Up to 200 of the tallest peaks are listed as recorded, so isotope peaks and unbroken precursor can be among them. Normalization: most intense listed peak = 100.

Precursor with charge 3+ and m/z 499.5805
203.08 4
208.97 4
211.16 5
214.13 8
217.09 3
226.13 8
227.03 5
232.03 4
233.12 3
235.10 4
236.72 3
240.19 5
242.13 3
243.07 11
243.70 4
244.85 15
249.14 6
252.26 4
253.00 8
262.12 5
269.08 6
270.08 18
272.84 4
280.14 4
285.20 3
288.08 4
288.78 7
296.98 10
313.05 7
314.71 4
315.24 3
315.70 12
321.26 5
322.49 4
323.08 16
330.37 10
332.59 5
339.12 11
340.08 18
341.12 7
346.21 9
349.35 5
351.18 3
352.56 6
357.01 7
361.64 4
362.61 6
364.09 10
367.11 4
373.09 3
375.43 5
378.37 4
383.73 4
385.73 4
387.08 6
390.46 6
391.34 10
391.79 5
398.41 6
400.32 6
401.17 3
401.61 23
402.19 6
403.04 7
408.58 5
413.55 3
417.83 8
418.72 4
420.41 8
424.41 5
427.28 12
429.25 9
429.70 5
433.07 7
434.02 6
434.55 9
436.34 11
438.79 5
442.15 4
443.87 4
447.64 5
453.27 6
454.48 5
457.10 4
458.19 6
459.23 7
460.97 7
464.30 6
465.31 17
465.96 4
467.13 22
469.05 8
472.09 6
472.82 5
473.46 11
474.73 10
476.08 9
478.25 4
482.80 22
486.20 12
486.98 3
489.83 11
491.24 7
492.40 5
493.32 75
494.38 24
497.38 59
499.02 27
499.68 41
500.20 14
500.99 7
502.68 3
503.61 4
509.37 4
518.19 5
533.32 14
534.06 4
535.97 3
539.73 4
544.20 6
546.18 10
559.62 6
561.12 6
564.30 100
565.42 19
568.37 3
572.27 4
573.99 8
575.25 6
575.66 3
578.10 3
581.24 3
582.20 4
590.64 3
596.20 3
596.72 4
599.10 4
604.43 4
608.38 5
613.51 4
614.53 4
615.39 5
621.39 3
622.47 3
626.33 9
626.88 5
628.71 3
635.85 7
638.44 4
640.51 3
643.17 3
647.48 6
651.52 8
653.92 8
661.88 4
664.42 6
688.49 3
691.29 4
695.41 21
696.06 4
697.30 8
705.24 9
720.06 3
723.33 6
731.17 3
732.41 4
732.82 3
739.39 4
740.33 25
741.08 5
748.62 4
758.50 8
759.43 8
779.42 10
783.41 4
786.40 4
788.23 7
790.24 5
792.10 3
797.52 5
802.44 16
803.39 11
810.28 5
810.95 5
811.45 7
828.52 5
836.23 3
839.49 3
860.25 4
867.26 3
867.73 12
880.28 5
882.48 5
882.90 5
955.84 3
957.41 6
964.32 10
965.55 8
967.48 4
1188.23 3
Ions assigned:
436.34 → y4
493.32 → y5
564.30 → y6
695.41 → y7
434.55 → y9++
964.32 → y10
482.80 → y10++
420.41 → b4
533.32 → b5
315.70 → b6++
802.44 → b8
467.13 → b9++
494.38 → y5 isotope
565.42 → y6 isotope
Best match: GHKPLPGDMAGSSSR - firm
Molecular formula: C61H101N21O21S
Mass error: -0.3 ppm
Explained intensity: 23%
Backbone bonds with an ion: 7 of 14

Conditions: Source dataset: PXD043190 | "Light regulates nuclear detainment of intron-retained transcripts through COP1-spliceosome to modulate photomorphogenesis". Sample source (organism): Arabidopsis thaliana. Sample details: genotype: DCS5 overexpression (YFP tag); treatment: immunoprecipitation bait DCS5 (YFP tag). Digestion was done with trypsin. Instrument: Orbitrap Fusion; fragmentation: HCD. The fragment scans are low resolution (about ±0.5 m/z).